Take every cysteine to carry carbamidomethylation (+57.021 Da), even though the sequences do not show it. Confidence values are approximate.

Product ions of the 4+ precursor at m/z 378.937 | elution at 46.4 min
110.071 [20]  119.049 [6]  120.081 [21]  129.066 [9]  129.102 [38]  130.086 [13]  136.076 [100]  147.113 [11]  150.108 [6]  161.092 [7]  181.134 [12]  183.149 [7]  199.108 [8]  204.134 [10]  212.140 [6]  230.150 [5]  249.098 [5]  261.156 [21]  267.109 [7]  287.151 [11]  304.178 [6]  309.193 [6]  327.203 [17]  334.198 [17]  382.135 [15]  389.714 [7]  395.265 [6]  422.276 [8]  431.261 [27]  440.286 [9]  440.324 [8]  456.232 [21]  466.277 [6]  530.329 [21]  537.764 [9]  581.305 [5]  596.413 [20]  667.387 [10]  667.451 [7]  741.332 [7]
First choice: FRPEELCDYRK
Estimated probability: 90%
Modifications: only the fixed ones
Molecular formula: C66H101N19O20S
Calculated mass: 1511.7191 Da
Matched intensity: 39%
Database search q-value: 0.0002
Observed mass: 1511.719 Da
Order not fixed by the main ion series: F1-R2, P3-L6, Y9-R10
Peaks accounted for:
* 136.076 = Y immonium
* 129.102 = y1-H2O
* 120.081 = F immonium
* 130.086 = y1-NH3
* 287.151 = b2-NH3
* 147.113 = y1
* 741.332 = y5
* 304.178 = b2
* 466.277 = y3
* 581.305 = y4

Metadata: Enzyme used for proteolysis: trypsin. Recorded with HCD fragmentation (instrument: Orbitrap Exploris 480).